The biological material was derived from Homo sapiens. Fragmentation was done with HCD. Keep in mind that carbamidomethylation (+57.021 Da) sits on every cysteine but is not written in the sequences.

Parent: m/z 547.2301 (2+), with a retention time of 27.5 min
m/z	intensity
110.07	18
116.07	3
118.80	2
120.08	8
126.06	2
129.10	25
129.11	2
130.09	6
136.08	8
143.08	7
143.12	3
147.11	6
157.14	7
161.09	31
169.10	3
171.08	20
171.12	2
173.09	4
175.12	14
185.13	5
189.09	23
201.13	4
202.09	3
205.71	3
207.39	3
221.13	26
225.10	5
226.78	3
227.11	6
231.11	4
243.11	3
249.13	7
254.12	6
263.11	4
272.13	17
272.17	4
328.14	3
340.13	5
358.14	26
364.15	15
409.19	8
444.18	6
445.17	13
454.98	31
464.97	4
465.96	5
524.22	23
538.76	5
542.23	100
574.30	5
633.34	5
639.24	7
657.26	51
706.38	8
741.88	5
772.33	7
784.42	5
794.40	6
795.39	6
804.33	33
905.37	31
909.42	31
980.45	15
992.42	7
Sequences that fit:
  TSTFDPSHSD 99%
Cleavages seen: 7 of 9; Observed mass: 1092.446 Da; Stretches of unproven order: H8-D10
Peak assignments:
110.07	18	imm H
116.07	3	unknown
118.80	2	unknown
120.08	8	imm F
126.06	2	unknown
129.10	25	unknown
129.11	2	unknown
130.09	6	unknown
136.08	8	unknown
143.08	7	unknown
143.12	3	unknown
147.11	6	unknown
157.14	7	unknown
161.09	31	a_2
169.10	3	unknown
171.08	20	b_2-H2O
171.12	2	unknown
173.09	4	unknown
175.12	14	unknown
185.13	5	unknown
189.09	23	b_2
201.13	4	unknown
202.09	3	unknown
205.71	3	unknown
207.39	3	unknown
221.13	26	internal TF-CO
225.10	5	internal SH
226.78	3	unknown
227.11	6	unknown
231.11	4	unknown
243.11	3	unknown
249.13	7	internal TF
254.12	6	unknown
263.11	4	internal FD
272.13	17	b_3-H2O
272.17	4	unknown
328.14	3	unknown
340.13	5	y_3-H2O
358.14	26	y_3
364.15	15	internal TFD
409.19	8	internal PSHS
444.18	6	y_8-H2O²⁺
445.17	13	y_4
454.98	31	unknown
464.97	4	unknown
465.96	5	unknown
524.22	23	y_5-H2O
538.76	5	unknown
542.23	100	y_5
574.30	5	unknown
633.34	5	unknown
639.24	7	y_6-H2O
657.26	51	y_6
706.38	8	unknown
741.88	5	unknown
772.33	7	unknown
784.42	5	unknown
794.40	6	unknown
795.39	6	unknown
804.33	33	y_7
905.37	31	y_8
909.42	31	unknown
980.45	15	unknown
992.42	7	y_9